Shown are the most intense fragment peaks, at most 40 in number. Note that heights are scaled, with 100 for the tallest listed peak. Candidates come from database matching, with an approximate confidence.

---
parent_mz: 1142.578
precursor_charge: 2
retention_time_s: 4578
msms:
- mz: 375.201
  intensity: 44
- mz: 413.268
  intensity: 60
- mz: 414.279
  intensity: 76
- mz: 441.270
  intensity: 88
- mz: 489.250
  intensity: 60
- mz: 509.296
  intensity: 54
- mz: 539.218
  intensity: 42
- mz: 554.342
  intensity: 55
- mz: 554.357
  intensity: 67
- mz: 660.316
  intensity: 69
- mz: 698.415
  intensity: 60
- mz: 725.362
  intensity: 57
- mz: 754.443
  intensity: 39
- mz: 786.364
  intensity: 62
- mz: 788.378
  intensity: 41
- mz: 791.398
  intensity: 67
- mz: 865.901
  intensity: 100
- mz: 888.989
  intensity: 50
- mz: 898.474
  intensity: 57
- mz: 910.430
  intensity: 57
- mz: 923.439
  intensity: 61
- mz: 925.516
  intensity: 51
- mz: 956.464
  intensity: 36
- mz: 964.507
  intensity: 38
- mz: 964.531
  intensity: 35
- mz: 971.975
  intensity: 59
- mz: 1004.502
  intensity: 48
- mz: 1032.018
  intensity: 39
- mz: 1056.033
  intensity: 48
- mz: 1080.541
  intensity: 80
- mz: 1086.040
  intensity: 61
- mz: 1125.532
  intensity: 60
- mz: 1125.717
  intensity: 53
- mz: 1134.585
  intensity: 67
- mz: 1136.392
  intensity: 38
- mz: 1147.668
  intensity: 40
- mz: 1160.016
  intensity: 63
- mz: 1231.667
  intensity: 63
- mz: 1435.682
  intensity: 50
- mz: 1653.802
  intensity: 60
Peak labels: {"y(3) +PMK": 375.201, "y(4) +N": 489.250, "y(16)^2": 865.901, "y(18)^2 +VL": 971.975, "y(20)^2 +LD": 1086.040, "b(4)": 441.270, "b(5) +L": 554.357, "b(7) +SG": 698.415, "b(9) +HE": 964.507, "b(12) +GPI": 1231.667}
Peptide candidates:
#1 LLDVLSGHEGPISGLC[Carbamidomethyl]FNPMK [high, 90%]
Share of listed intensity explained: 28%; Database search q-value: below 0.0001; Species: Homo sapiens

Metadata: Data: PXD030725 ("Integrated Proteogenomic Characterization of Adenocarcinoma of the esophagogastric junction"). The sample originates from Homo sapiens. Enzyme used for proteolysis: trypsin. Source instrument: autoflex.